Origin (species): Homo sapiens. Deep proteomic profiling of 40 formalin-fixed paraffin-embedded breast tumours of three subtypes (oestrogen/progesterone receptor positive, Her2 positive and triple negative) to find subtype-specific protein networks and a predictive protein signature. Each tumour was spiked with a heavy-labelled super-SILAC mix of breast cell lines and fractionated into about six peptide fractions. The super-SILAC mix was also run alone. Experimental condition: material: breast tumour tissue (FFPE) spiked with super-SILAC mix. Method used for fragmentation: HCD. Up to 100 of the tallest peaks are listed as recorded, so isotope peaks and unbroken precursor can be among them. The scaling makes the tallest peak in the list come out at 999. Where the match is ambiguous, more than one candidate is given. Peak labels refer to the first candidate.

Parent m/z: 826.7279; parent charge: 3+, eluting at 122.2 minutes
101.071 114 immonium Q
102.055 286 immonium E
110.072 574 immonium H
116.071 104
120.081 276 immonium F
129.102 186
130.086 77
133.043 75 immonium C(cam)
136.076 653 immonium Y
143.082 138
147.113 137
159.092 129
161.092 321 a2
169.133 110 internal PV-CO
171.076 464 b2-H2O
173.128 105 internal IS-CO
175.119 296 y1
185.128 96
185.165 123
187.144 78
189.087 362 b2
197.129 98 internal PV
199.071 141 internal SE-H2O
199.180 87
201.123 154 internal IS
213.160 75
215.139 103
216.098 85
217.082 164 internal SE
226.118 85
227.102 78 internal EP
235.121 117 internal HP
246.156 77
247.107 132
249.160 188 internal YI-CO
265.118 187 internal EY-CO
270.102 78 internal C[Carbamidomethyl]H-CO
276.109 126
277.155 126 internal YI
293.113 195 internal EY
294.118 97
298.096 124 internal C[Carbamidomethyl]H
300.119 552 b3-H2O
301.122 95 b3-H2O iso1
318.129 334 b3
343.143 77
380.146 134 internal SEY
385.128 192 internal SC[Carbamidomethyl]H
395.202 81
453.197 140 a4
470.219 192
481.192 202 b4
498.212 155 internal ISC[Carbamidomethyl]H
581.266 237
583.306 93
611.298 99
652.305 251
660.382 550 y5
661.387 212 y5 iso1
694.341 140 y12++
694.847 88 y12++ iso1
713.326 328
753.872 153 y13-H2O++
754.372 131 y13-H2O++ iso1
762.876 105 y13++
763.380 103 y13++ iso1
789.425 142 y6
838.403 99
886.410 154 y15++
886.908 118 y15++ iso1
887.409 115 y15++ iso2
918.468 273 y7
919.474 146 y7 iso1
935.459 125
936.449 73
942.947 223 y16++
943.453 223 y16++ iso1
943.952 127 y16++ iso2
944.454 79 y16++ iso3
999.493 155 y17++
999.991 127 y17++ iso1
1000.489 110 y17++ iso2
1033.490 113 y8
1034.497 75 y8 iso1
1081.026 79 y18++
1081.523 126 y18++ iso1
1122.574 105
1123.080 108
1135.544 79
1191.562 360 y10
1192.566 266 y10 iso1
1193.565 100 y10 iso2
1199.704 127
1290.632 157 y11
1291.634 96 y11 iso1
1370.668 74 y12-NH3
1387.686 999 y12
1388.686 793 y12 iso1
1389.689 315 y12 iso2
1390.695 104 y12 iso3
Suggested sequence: TSEYIISC[Carbamidomethyl]HPVGTDEEPLQFR, probability 0.99
Modifications: carbamidomethylation on C8 | Calculated monoisotopic mass: 2477.1533 Da | Bonds covered: 14 of 20 | Source protein: Fibronectin (FN1, P02751) | Protein positions: 2220-2240 | Taxon: Homo sapiens | Observed mass: 2477.162 Da | Order not fixed by the main ion series: T1-S2, S7-C8, G12-T13, P17-F20